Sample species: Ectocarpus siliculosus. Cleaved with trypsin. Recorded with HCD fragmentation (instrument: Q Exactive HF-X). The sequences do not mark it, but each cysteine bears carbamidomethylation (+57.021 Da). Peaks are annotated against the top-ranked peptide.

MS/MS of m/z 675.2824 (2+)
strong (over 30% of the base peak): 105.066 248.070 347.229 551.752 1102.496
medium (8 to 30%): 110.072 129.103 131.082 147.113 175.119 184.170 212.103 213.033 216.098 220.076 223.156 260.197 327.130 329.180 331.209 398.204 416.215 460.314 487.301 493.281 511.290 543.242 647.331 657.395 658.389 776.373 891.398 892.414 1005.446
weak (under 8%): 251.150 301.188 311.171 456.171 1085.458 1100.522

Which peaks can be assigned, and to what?
y1: 175.119
y3: 331.209
y5: 487.301
y6: 647.331
y7: 776.373
y8: 891.398
y9: 1005.446
y10: 1102.496
y10 2+: 551.752
b2: 248.070
y10-NH3 2+: 543.242
a2: 220.076
internal PN: 212.103
internal PND: 327.130
internal PNDE: 456.171

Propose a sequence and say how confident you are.
SCPNDECGVGVR, probability 99%

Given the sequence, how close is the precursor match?
The theoretical value, m/z 675.2823, yields a relative error of +0.2 ppm.

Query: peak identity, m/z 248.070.
You are looking at b2 at m/z 248.070, which corresponds to the first 2 residues (SC), charge 1+.

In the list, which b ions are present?
b2.